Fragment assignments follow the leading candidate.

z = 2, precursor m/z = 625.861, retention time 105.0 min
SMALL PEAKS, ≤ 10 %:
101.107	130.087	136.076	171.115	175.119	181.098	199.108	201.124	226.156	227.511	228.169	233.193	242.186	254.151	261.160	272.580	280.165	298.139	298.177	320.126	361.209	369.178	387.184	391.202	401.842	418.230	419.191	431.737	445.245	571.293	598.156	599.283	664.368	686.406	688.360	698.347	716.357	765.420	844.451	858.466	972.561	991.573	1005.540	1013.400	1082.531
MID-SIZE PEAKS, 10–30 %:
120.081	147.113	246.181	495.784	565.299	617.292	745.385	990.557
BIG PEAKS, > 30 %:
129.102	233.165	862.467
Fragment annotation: y1 +K (147.113), y2 +V (246.181), y3 +D (361.209), y4 +G (418.230), y5 +F (565.299), y6 +V (664.368), y7 +T (765.420), y8 +P (862.467), y8++ (431.737), y9 +K (990.557), y9++ (495.784), b2 +FI (261.160), b9 (1005.540), y1-H2O (129.102), y1-NH3 (130.087), y2-H2O (228.169), y8-H2O (844.451), y9-H2O (972.561), a2 (233.165), int PT-CO (171.115), int PT-H2O (181.098), int PT (199.108), int TV (201.124), int KP (226.156), int IK (242.186), int PTV-H2O (280.165), int PTV (298.177), int FGD (320.126), int VFGD (419.191), int PTVF (445.245), int PTVFGD (617.292), imm. K (101.107), imm. F (120.081)
ID: FIKPTVFGDVK
Certainty: almost certain, 99%
Mods: none
Formula: C61H95N13O15
Bond coverage: 9 of 10
From protein: Potassium-activated aldehyde dehydrogenase, mitochondrial (ALD4, P46367)
Position in protein: 402-412
Organism: Saccharomyces cerevisiae
Precursor neutral mass: 1249.707 Da
Cleavage: one end was not made by the enzyme
Order taken from the database: F1-I2

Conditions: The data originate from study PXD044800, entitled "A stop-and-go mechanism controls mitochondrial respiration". Sample organism: Saccharomyces cerevisiae. The sample: material: mitochondria. For digestion, trypsin was used. The instrument was Orbitrap Exploris 480.